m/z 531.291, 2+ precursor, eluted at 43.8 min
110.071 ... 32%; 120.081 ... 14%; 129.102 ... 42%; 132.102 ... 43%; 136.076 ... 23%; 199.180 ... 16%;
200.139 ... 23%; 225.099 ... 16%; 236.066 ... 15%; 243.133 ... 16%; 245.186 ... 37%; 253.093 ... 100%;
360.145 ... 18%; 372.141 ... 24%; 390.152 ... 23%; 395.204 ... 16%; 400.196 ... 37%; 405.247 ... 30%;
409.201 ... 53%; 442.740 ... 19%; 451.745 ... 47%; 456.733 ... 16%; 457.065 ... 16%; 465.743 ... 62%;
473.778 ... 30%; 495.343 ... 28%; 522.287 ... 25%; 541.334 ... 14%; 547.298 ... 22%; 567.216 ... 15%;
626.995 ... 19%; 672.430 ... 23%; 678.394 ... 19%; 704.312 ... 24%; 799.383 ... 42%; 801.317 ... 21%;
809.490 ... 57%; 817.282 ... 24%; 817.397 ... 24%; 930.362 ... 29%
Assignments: {"b2": 253.09, "b8(2+)": 465.74, "y7": 809.49, "b7(2+)": 409.20, "y1": 132.10, "b7-18": 799.38, "y2": 245.19, "b7-18(2+)": 400.20, "Imm-H": 110.07, "y7(2+)": 405.25, "y8(2+)": 473.78, "precursor-18(2+)": 522.29, "b7": 817.40, "b6": 704.31, "b3-18": 372.14, "b3": 390.15, "y6": 672.43, "b8-18(2+)": 456.73, "a2": 225.10}
Best hit: DHHGEKLLL 0.99
Chemical formula: C47H76N14O14; Intensity explained: 60%; Bonds covered: 6 of 8; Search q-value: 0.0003; Protein's organism: Homo sapiens; Neutral mass: 1060.567 Da

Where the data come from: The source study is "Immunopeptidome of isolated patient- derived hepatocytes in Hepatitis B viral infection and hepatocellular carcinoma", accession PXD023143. Derived from Homo sapiens. Sample details: extract: HLA-I bound peptides (immunoprecipitation). Note that the peptides were measured with no protease digestion. Acquisition: HCD on Orbitrap Fusion Lumos.